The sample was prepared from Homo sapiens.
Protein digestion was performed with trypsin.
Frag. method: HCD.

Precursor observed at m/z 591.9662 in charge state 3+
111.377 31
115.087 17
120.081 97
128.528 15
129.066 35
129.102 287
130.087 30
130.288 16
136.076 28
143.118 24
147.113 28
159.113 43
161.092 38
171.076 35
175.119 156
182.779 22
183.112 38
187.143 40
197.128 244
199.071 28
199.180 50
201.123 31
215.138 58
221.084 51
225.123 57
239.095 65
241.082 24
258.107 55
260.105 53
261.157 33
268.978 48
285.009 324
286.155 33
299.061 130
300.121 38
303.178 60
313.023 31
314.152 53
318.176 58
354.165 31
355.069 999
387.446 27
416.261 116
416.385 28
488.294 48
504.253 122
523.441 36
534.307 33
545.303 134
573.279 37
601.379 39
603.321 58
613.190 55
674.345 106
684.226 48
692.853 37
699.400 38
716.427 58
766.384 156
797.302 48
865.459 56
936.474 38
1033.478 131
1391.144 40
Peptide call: ELEQLKTEEEELQR 99%
Error: -1.4 ppm
Intensity explained: 21%
Backbone bonds with an ion: 7 of 13
Protein: Outer kinetochore KNL1 complex subunit KNL1 (KNL1, Q8NG31)
Species: Homo sapiens
Annotation:
111.377 31 ?
115.087 17 ?
120.081 97 ?
128.528 15 ?
129.066 35 ?
129.102 287 ?
130.087 30 ?
130.288 16 ?
136.076 28 ?
143.118 24 ?
147.113 28 ?
159.113 43 ?
161.092 38 ?
171.076 35 ?
175.119 156 y1
182.779 22 ?
183.112 38 ?
187.143 40 ?
197.128 244 ?
199.071 28 ?
199.180 50 ?
201.123 31 ?
215.138 58 a2
221.084 51 ?
225.123 57 b2-H2O
239.095 65 ?
241.082 24 ?
258.107 55 ?
260.105 53 ?
261.157 33 ?
268.978 48 ?
285.009 324 ?
286.155 33 ?
299.061 130 ?
300.121 38 ?
303.178 60 y2
313.023 31 ?
314.152 53 ?
318.176 58 ?
354.165 31 b3-H2O
355.069 999 ?
387.446 27 ?
416.261 116 y3
416.385 28 ?
488.294 48 ?
504.253 122 ?
523.441 36 ?
534.307 33 ?
545.303 134 y4
573.279 37 ?
601.379 39 ?
603.321 58 ?
613.190 55 ?
674.345 106 y5
684.226 48 ?
692.853 37 y11-H2O²⁺
699.400 38 ?
716.427 58 ?
766.384 156 y12²⁺
797.302 48 ?
865.459 56 ?
936.474 38 ?
1033.478 131 y8
1391.144 40 ?